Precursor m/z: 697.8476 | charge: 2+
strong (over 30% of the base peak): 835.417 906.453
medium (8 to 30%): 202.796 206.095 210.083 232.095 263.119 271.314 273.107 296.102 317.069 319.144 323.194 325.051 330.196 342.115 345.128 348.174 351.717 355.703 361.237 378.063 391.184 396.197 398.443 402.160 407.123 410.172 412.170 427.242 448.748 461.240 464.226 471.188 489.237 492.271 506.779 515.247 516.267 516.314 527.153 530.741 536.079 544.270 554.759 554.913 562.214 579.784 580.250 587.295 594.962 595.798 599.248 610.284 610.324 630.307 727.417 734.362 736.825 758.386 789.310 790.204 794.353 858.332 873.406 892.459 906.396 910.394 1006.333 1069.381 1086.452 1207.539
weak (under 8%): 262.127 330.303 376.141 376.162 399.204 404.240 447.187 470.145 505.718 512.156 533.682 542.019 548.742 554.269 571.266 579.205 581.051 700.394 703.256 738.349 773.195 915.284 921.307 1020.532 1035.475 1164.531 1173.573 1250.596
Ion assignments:
734.362 → y6
835.417 → y7 +T
906.453 → y8 +A
595.798 → y11²⁺ +GNI
376.162 → b4
489.237 → b5 +I
1173.573 → y11-NH3
587.295 → y11-NH3²⁺
Proposed sequence: GFGNIATNEDTKK
Estimated probability: 0.90
Elemental formula: C59H95N17O22
Theoretical neutral mass: 1393.6838 Da
Bond coverage: 5 of 12
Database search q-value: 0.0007
Protein: Fibrinogen beta chain (Fgb, P14480)
Residues: 290-302
Neutral mass: 1393.681 Da

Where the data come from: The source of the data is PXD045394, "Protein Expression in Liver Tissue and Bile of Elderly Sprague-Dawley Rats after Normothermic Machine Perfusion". The sample under study is from Rattus norvegicus. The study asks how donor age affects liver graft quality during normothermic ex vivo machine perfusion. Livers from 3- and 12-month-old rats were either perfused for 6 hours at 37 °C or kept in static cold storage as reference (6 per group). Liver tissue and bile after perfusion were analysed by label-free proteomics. Sample details: strain: Sprague-Dawley; material: liver tissue. Enzyme: trypsin. Measurements were performed with impact II as the instrument.